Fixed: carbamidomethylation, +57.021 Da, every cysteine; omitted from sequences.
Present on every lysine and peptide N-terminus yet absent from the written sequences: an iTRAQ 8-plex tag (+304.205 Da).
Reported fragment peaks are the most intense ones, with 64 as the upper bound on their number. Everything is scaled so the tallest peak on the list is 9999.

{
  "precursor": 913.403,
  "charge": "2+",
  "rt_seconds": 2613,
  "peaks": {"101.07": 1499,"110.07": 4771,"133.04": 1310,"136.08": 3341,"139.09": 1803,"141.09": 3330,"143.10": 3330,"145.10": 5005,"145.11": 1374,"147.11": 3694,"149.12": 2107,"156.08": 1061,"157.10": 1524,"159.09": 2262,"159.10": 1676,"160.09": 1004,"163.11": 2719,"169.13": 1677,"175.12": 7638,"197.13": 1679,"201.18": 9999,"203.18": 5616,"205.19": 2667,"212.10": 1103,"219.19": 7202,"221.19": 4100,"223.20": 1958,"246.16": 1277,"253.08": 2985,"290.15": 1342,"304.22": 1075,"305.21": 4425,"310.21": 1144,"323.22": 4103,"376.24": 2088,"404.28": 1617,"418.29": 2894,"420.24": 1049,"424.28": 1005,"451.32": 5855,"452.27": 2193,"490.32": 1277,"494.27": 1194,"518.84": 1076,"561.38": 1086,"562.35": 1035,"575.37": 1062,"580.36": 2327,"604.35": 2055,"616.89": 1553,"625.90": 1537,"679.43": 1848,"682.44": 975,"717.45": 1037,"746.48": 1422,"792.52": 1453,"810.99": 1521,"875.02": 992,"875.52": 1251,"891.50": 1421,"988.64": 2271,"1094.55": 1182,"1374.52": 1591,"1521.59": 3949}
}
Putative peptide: FCECTNFLCDR - probable
Elemental formula: C69[13C]7H116N21[15N]O24S3
Calculated monoisotopic mass: 1824.7900 Da
Backbone bonds with an ion: 3 of 10
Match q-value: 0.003
Measured neutral mass: 1824.791 Da
Residues whose order the peaks leave open: C2-C9
Peak assignments:
immonium C(cam)	133.04
y1	175.12
y2	290.15
a1	424.28
y10	1374.52

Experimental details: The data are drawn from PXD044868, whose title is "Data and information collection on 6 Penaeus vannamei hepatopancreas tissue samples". Taxon: Penaeus vannamei. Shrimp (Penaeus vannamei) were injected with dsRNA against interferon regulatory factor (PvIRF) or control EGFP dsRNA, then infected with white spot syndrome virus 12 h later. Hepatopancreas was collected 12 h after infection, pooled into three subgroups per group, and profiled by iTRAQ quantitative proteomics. Conditions of this sample: material: hepatopancreas; treatment: white spot syndrome virus infection; time: 12 h post infection. Digested with trypsin. Mass spectrometer: Q Exactive HF.